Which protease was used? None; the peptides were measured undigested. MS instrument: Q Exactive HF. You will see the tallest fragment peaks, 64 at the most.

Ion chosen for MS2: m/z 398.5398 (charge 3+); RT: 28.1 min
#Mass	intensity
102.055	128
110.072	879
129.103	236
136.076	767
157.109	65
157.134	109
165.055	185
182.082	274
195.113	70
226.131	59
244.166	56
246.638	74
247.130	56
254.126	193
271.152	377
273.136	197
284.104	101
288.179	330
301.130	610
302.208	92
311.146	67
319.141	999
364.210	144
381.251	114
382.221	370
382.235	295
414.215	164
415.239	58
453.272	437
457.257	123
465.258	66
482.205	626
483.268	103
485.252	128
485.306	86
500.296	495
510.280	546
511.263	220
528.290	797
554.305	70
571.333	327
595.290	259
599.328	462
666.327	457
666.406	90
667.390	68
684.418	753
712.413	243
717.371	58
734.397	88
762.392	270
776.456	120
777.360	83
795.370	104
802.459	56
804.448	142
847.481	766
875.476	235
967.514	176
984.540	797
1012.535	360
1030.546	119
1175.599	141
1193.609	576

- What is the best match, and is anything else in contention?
  RNKEAIYHY (confidence 0.99)

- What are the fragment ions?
  182.082 -> y1 +Y, 319.141 -> y2 +H, 482.205 -> y3 +Y, 595.290 -> y4 +I, 666.327 -> y5 +A, 795.370 -> y6 +E, 271.152 -> b2 +RN, 528.290 -> b4 +KE, 599.328 -> b5 +A, 712.413 -> b6 +I, 875.476 -> b7 +Y, 1012.535 -> b8 +H, 301.130 -> y2-H2O, 777.360 -> y6-H2O, 254.126 -> b2-NH3, 382.221 -> b3-NH3, 510.280 -> b4-H2O, 511.263 -> b4-NH3, 500.296 -> a4, 571.333 -> a5, 684.418 -> a6, 847.481 -> a7, 984.540 -> a8, 1193.609 -> p, 414.215 -> int. IYH, 485.252 -> int. AIYH, 102.055 -> imm(E), 110.072 -> imm(H), 136.076 -> imm(Y)

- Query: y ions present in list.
  y1, y2, y3, y4, y5 and y6.

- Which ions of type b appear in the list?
  b2, b4, b5, b6, b7 and b8.

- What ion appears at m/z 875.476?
  Peak at m/z 875.476, assigned b7: the first 7 residues (RNKEAIY), charge 1+.